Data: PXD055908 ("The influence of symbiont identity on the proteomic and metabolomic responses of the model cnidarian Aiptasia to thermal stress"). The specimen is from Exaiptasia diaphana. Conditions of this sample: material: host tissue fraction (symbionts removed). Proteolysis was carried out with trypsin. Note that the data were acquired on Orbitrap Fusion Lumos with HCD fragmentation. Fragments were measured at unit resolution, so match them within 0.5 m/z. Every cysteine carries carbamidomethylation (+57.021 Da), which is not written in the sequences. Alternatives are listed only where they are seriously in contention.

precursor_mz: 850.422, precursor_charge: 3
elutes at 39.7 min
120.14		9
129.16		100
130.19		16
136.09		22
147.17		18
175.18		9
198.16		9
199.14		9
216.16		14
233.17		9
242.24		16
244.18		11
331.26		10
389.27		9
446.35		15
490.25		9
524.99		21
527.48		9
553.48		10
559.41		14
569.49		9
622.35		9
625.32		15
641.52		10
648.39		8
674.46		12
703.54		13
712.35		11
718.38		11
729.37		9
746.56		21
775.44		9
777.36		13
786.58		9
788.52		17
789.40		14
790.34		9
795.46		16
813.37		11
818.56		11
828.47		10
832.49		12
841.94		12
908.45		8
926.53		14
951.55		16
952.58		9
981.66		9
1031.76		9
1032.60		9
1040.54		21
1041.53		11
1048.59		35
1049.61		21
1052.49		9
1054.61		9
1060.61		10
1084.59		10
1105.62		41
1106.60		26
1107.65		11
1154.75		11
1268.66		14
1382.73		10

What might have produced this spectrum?
LKPSSHSESTINYGPYNDIDALK (prob. 0.99)

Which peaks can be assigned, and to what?
129.16 is y1-H2O; 1105.62 is y10; 1048.59 is y9; 1106.60 is y10 iso1; 136.09 is Imm-Y; 1049.61 is y9 iso1; 524.99 is y9²⁺; 147.17 is y1; 788.52 is y7; 242.24 is b2; 951.55 is y8; 446.35 is y4; 1268.66 is y11; 559.41 is y5; 674.46 is y6; 1154.75 is y21²⁺; 641.52 is b12²⁺; 331.26 is y3; 553.48 is y10²⁺; 1382.73 is y12; 1054.61 is b10; 1052.49 is b19²⁺; 952.58 is y8 iso1

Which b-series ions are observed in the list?
b2, b10, b12 and b19.

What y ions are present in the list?
y1, y3, y4, y5, y6, y7, y8, y9, y10, y11, y12 and y21.

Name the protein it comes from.
Dolichyl-diphosphooligosaccharide--protein glycosyltransferase subunit 1 (A0A913YBF1), residues 186 to 208.